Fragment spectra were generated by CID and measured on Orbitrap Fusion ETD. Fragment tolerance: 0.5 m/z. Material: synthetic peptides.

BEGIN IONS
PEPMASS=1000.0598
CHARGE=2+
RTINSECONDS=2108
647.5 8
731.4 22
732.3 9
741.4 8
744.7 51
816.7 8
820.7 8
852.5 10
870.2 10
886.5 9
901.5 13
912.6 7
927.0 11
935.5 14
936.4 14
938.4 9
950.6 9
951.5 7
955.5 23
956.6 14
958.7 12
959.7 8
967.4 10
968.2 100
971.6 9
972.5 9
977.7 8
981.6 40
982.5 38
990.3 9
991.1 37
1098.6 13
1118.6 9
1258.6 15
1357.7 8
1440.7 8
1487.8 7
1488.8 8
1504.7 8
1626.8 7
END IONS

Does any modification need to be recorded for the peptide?
Yes, list oxidation on M6 and carbamidomethylation on C8.

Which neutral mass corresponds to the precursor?
Computed: 1998.105 Da. Method: (m/z − 1.00728) × 2.

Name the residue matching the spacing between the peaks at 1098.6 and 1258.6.
Gap 160.0: cysteine (C) with carbamidomethylation, residue mass 160.0.

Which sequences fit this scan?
{"VPVAKM[Oxidation]VC[Carbamidomethyl]GPSGSQLVLLK": 0.99}

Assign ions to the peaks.
741.4 -> b7 | 852.5 -> y16++ | 901.5 -> b8 | 927.0 -> b18++ | 950.6 -> y18++ | 958.7 -> b9 | 959.7 -> b9 isotope | 991.1 -> precursor-H2O++ | 1098.6 -> y11 | 1258.6 -> y12 | 1357.7 -> y13 | 1487.8 -> y14-NH3 | 1488.8 -> y14-NH3 isotope | 1504.7 -> y14 | 1626.8 -> b16

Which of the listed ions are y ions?
y11, y12, y13, y14, y16 and y18.